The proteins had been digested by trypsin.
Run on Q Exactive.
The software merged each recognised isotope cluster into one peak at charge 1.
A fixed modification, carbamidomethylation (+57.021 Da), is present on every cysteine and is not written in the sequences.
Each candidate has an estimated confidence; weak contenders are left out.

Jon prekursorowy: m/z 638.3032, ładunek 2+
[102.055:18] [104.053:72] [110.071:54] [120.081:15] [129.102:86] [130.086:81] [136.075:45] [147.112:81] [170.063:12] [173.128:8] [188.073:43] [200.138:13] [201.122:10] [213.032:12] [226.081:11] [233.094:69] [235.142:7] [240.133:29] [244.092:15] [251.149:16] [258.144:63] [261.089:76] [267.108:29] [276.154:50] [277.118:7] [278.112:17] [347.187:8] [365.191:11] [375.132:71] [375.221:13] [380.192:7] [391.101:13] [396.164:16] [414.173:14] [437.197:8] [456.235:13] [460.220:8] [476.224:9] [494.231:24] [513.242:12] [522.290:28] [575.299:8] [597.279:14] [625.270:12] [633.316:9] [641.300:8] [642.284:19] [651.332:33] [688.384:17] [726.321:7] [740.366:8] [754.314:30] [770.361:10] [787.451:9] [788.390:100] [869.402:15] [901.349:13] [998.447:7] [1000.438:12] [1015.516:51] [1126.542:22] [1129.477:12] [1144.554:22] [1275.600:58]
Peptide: MENLHEFVEK
Chance of being right: 0.99
Mods: none; Formula: C56H86N14O18S; Theoretical neutral mass: 1274.5965 Da; Matched intensity: 77%; Order not fixed by the main ion series: none
Annotated peaks:
imm. E 102.055
imm. M 104.053
imm. H 110.071
imm. F 120.081
y1-H2O 129.102
y1-NH3 130.086
y1 147.112
int EN-H2O 226.081
a2 233.094
int EN 244.092
int LH 251.149
y2-H2O 258.144
b2 261.089
int HE 267.108
y2 276.154
int EF 277.118
int NLH 365.191
b3 375.132
y3 375.221
int LHE 380.192
int HEF-H2O 396.164
int HEF 414.173
int ENLH 494.231
int HEFV 513.242
y4 522.290
a5 597.279
b5 625.270
y5-H2O 633.316
y5 651.332
a6 726.321
b6 754.314
y6 788.390
y8 1015.516
y9-H2O 1126.542
y9 1144.554
p 1275.600